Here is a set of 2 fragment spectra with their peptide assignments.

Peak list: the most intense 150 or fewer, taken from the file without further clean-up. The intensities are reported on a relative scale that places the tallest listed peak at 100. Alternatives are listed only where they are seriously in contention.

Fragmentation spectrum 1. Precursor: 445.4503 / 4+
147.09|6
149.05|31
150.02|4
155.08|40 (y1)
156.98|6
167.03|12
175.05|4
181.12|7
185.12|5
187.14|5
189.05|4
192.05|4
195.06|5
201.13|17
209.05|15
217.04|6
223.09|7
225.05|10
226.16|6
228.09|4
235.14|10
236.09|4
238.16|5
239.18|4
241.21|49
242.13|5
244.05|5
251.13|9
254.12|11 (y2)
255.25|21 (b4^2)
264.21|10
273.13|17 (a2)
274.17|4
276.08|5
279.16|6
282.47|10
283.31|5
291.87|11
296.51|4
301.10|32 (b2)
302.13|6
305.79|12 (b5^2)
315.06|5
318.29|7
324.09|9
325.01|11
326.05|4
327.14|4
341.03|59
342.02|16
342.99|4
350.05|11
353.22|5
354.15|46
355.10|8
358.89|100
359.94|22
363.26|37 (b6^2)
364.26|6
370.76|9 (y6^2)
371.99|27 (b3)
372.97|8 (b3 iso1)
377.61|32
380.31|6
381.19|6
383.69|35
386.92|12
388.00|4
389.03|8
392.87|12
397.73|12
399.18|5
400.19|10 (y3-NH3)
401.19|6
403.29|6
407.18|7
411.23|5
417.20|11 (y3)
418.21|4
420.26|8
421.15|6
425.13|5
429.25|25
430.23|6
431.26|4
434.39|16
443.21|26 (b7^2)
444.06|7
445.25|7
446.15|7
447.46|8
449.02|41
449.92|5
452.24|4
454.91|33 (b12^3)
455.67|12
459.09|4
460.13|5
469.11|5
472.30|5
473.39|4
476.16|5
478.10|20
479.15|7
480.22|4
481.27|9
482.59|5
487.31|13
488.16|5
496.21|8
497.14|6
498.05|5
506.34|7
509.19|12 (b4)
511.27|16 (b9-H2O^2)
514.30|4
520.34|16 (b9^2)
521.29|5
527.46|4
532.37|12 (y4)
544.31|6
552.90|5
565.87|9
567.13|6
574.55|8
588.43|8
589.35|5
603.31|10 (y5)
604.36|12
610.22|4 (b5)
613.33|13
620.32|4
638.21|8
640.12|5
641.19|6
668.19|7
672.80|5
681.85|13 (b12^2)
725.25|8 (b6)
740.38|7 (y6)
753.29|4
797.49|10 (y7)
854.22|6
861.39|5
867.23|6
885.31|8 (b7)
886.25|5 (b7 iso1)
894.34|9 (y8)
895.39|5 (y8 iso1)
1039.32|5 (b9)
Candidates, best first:
#1 HYAHTDC(cam)PGHADYVK(+8) 0.99
Mass error: -0.1 ppm | Cleavages seen: 13 of 14 | Precursor neutral mass: 1777.772 Da | Stretches of unproven order: H1-Y2

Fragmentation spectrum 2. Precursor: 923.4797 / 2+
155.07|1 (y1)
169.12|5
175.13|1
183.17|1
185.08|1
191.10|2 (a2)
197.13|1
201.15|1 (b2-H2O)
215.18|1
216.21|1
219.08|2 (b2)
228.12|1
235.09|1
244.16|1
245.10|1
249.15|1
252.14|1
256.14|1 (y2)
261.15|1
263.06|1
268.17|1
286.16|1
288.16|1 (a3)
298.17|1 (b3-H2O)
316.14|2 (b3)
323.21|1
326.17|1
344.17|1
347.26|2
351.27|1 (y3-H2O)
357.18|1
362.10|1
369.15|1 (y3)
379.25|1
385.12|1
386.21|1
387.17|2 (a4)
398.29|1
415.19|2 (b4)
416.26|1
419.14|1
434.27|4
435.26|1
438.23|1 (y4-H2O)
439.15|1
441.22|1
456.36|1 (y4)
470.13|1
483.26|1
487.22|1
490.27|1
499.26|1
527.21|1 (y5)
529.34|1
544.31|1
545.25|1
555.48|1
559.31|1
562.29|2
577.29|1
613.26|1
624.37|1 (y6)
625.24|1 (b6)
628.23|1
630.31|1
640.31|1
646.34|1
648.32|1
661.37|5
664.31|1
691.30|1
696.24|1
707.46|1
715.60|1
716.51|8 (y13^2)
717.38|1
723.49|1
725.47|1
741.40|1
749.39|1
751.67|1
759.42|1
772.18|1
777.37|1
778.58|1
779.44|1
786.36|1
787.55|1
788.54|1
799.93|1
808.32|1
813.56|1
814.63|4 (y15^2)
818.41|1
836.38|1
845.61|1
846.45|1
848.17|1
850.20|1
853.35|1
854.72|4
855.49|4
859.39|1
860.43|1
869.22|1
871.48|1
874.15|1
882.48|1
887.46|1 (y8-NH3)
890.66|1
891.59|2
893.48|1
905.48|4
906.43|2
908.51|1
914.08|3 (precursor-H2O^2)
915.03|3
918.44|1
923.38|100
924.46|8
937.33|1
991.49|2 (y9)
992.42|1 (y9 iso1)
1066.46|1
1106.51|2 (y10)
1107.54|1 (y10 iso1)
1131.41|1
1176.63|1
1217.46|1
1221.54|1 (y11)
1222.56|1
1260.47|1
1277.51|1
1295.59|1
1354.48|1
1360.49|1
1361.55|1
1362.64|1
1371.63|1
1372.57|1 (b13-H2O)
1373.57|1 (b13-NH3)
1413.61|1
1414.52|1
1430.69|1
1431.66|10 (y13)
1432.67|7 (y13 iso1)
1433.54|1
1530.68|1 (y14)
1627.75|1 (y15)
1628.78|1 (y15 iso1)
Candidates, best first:
#1 M(ox)APVPLDDSNR(+10)PASLTK(+8) 0.99
Mass error: +1.5 ppm | Cleavages seen: 12 of 16 | Precursor neutral mass: 1844.945 Da | Stretches of unproven order: M1-A2, P5-L6, S9-R11

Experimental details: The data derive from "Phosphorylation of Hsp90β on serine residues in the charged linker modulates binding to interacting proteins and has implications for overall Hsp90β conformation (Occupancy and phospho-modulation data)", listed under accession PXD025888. The origin of the sample is Homo sapiens. Acquisition was done on Orbitrap Fusion. The fragment scans are low resolution (about ±0.5 m/z).